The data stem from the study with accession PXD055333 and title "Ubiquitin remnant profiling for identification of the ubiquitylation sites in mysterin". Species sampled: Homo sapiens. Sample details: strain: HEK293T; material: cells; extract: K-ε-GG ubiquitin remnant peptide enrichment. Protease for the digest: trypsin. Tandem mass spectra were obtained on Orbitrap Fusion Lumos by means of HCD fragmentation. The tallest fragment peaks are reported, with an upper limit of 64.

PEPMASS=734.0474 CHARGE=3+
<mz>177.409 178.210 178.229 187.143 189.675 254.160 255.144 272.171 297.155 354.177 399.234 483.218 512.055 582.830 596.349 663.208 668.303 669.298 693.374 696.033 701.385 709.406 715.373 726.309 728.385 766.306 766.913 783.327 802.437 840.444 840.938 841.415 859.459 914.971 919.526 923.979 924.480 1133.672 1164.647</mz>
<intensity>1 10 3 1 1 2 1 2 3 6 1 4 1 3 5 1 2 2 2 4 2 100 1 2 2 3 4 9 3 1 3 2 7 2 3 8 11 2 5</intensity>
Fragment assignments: y2 +PR at 272.171, y5 +PNL at 596.349, y10 at 1164.647, y10^2+ at 582.830, y12^2+ +PR at 709.406, y13^2+ +D at 766.913, y14^2+ +A at 802.437, y15^2+ +N at 859.459, y16^2+ +E at 923.979, b2 +[-17.0265]-QK[+114.0429] at 354.177, b3 +E at 483.218, b5 +NA at 668.303, b6 +D at 783.327, y2-18 at 254.160, y2-17 at 255.144, y16-18^2+ at 914.971, b6-17 at 766.306, y16^2+ isotope at 924.480
Candidate: [-17.0265]-QK[+114.0429]ENADPRPPVQFPNLPR, good, 90%
Modifications: cyclisation to pyroglutamate on the N-terminus and a diglycine remnant of ubiquitin on K2; Chemical formula: C97H150N30O29; Share of listed intensity explained: 78%; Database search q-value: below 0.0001; Source protein: Protein DDI1 homolog 2 (DDI2, Q5TDH0); Protein's organism: Homo sapiens; Measured neutral mass: 2199.120 Da